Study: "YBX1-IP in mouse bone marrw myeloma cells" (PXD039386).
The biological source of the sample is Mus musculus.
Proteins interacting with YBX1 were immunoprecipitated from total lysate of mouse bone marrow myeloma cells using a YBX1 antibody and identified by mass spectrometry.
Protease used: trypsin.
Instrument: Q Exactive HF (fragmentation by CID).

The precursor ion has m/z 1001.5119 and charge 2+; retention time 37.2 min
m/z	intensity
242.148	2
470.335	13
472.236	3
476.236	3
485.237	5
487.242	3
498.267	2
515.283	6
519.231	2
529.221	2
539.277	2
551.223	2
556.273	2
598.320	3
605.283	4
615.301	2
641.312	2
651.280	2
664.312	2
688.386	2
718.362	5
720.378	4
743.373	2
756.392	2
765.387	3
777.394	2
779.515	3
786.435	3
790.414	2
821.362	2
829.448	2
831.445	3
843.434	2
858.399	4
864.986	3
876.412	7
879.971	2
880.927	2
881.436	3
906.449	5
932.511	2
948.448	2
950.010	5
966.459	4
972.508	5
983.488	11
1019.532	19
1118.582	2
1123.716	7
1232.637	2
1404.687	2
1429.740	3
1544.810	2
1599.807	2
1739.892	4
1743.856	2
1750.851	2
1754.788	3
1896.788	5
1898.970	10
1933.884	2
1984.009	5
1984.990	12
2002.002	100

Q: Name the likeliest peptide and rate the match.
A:
  LQNELD(+57.02)NVSTLLEEAEK 0.90

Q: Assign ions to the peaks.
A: 242.148 [b2] | 476.236 [y4] | 485.237 [b4] | 598.320 [b5] | 605.283 [y5] | 718.362 [y6] | 831.445 [y7] | 880.927 [y15²⁺] | 881.436 [y15²⁺ iso1] | 932.511 [y8] | 966.459 [b8-NH3] | 983.488 [b8] | 1019.532 [y9] | 1118.582 [y10] | 1232.637 [y11] | 1404.687 [y12] | 1743.856 [y15-NH3] | 2002.002 [parent]

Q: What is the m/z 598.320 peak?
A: Ion b5 is the peak at m/z 598.320: the first 5 residues (LQNEL), charge 1+.

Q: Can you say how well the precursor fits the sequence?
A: Calc. m/z 1001.5024, error +9.5 ppm.

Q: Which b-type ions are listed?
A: b2, b4, b5 and b8.

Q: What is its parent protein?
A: Myosin-10 (Myh10, Q61879), residues 1285 to 1301.